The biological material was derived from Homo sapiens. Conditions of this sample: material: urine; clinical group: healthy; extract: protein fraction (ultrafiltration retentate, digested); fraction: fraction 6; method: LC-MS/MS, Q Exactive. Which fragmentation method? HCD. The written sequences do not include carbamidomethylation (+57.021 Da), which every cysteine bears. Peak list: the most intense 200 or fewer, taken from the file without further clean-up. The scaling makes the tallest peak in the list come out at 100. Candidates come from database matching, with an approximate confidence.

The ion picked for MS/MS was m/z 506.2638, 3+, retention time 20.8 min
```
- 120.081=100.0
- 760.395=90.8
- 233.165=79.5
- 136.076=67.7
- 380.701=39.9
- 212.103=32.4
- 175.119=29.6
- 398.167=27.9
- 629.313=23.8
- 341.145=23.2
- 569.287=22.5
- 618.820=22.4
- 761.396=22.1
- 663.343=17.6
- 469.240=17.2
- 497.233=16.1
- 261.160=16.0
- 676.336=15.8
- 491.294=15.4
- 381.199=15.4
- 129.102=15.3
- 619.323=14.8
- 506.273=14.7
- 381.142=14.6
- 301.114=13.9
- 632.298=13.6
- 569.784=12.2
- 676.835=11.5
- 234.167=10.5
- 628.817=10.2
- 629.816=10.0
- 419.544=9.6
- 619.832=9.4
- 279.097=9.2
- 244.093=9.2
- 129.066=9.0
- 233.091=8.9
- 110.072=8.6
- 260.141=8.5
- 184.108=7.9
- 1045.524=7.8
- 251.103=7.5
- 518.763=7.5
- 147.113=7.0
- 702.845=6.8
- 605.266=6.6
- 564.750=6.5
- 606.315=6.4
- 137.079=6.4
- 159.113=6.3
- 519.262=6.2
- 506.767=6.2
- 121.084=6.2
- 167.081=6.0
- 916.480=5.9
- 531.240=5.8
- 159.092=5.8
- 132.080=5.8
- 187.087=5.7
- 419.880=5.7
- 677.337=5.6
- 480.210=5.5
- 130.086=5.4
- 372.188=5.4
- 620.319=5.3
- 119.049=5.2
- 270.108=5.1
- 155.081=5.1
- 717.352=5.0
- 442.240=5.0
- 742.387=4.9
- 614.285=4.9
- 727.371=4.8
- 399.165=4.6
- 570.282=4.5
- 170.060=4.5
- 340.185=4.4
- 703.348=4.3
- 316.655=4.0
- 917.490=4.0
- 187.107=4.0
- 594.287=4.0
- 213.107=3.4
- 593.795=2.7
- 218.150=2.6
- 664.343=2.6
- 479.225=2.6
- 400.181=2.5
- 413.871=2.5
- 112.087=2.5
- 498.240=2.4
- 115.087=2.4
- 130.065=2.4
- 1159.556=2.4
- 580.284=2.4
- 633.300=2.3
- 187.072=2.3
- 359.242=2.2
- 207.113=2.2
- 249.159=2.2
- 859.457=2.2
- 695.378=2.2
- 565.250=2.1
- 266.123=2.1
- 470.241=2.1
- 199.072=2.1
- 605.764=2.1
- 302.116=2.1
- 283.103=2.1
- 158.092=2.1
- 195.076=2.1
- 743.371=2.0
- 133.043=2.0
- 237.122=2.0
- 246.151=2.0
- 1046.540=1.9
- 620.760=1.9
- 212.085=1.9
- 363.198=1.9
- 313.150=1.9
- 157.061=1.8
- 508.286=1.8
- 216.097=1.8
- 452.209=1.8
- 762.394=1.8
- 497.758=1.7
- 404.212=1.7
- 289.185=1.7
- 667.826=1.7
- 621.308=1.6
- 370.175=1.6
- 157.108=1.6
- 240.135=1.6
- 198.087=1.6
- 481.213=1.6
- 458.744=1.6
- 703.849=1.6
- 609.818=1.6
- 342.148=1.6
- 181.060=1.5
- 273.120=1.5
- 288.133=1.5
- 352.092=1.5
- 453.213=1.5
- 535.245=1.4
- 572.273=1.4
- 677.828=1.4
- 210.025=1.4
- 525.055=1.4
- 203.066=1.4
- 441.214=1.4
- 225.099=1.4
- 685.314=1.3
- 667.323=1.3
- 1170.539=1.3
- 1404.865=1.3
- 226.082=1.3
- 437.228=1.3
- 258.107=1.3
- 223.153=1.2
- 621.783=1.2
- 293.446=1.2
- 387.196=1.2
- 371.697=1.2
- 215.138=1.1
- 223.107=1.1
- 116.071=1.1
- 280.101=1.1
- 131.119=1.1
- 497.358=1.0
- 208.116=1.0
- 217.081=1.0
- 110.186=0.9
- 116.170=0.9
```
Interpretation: FIPNEGVPGDSTRK 99%
Mods: none
Elemental formula: C66H105N19O22
Precursor error: +0.9 ppm
Protein match: Beta-microseminoprotein (MSMB, P08118)
Position in protein: 24-37
Taxon: Homo sapiens
Peak labels:
y1+ 147.113
y4+ 491.294
y4++ 246.151
y5+ 606.315
y6+ 663.343
y7+ 760.395
y7++ 380.701
y8+ 859.457
y9+ 916.480
y9++ 458.744
y10+ 1045.524
y11+ 1159.556
y11++ 580.284
y11+++ 387.196
y12++ 628.817
y12+++ 419.544
b2+ 261.160
y1-H2O+ 129.102
y1-NH3+ 130.086
y7-H2O+ 742.387
y7-NH3+ 743.371
y7-H2O++ 371.697
y7-NH3++ 372.188
a2+ 233.165
PGD internal 270.108
NEG-H2O internal 283.103
NEG internal 301.114
PNE internal 341.145
PNEG internal 398.167
NEGV internal 400.181
PNEGV internal 497.233
PNEGVP internal 594.287
PGDSTR internal 614.285
immonium R-NH3 112.087
immonium F 120.081
immonium F M+1 121.084
a2+ M+1 234.167
NEG internal M+1 302.116
PNE internal M+1 342.148
y7++ M+1 381.199
y12+++ M+1 419.880
PNEGV internal M+1 498.240
y6+ M+1 664.343
y7+ M+1 761.396
y7+ M+2 762.394
y9+ M+1 917.490